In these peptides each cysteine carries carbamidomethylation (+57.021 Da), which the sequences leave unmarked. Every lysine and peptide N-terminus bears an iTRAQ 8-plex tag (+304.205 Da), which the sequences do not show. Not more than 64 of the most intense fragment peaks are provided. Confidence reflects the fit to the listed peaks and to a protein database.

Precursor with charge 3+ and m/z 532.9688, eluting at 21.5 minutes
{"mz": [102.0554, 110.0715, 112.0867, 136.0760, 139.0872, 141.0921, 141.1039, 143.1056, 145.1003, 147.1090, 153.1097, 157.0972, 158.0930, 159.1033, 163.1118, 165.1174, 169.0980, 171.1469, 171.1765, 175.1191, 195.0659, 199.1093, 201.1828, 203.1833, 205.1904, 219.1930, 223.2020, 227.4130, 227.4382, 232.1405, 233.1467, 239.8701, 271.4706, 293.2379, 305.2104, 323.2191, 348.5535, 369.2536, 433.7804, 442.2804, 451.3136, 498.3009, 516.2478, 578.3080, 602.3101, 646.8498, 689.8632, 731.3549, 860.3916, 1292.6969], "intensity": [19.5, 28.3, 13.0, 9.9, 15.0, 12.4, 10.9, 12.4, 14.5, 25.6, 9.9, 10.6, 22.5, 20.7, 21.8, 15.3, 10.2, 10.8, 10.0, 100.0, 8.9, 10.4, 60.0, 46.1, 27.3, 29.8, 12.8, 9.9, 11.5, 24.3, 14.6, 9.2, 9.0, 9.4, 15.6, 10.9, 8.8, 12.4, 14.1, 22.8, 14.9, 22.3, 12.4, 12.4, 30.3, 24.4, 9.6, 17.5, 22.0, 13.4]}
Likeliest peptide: KEECPAVR - 0.95
Elemental formula: C54[13C]14H117N19[15N]2O20S
Precursor mass error: -4.3 ppm
Bonds covered: 5 of 7
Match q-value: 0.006
Measured neutral mass: 1595.885 Da
Residues whose order the peaks leave open: P5-V7
Ion assignments:
175.1191	y1
602.3101	y5
442.2804	y4
158.0930	y1-NH3
498.3009	b3^2
860.3916	y7
102.0554	imm E
731.3549	y6
305.2104	intact tag
433.7804	b2^2
112.0867	imm R-NH3
578.3080	b4^2
369.2536	b1^2

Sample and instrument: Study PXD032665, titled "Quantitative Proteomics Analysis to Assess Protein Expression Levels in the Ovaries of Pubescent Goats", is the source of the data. Sample source (organism): Capra hircus. Experimental condition: strain: Anhui white goat; material: ovary; itraq mix: prepubertal and pubertal ovaries. Peptides were produced with trypsin as the protease. Note that the instrument was Q Exactive HF.